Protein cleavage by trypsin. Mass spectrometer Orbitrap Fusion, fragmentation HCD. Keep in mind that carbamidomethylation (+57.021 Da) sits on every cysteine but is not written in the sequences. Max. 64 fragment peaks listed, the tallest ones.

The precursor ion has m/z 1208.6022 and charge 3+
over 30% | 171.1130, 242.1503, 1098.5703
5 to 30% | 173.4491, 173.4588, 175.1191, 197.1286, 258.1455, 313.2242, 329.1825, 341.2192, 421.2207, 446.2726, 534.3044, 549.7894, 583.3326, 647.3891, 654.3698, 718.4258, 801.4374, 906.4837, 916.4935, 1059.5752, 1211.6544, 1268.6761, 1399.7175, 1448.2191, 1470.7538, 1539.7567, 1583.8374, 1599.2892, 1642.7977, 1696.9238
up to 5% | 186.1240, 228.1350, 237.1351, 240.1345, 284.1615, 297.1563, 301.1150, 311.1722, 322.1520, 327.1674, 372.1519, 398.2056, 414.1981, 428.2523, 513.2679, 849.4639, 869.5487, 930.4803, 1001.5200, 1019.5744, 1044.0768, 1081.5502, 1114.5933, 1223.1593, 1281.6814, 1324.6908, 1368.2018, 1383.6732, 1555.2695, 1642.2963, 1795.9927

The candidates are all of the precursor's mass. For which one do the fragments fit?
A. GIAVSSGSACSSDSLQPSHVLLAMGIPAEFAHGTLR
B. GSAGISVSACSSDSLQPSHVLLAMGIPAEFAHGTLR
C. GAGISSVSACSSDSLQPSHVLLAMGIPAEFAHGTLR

GIAVSSGSACSSDSLQPSHVLLAMGIPAEFAHGTLR, choice A. Matched fragment ions of the b and y series: 23 for A, 17 for B and 17 for C.

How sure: high
Annotated peaks:
| m/z | ion |
|---|---|
| 171.1130 | b(2) |
| 175.1191 | y(1) |
| 186.1240 | y(3)-H2O^2+ |
| 237.1351 | int(HV) |
| 240.1345 | int(AVS-H2O) |
| 242.1503 | b(3) |
| 258.1455 | int(AVS) |
| 311.1722 | int(SLQ-H2O) |
| 313.2242 | a(4) |
| 322.1520 | int(PSH) |
| 329.1825 | int(SLQ) |
| 341.2192 | b(4) |
| 421.2207 | int(PSHV) |
| 428.2523 | b(5) |
| 446.2726 | y(4) |
| 534.3044 | int(PSHVL) |
| 549.7894 | y(10)^2+ |
| 583.3326 | y(5) |
| 647.3891 | int(PSHVLL) |
| 654.3698 | y(6) |
| 801.4374 | y(7) |
| 930.4803 | y(8) |
| 1001.5200 | y(9) |
| 1081.5502 | y(10)-NH3 |
| 1098.5703 | y(10) |
| 1114.5933 | y(21)-NH3^2+ |
| 1211.6544 | y(11) |
| 1223.1593 | y(23)^2+ |
| 1268.6761 | y(12) |
| 1399.7175 | y(13) |
| 1470.7538 | y(14) |
| 1555.2695 | y(30)^2+ |
| 1583.8374 | y(15) |
| 1642.2963 | y(32)^2+ |
| 1696.9238 | y(16) |
| 1795.9927 | y(17) |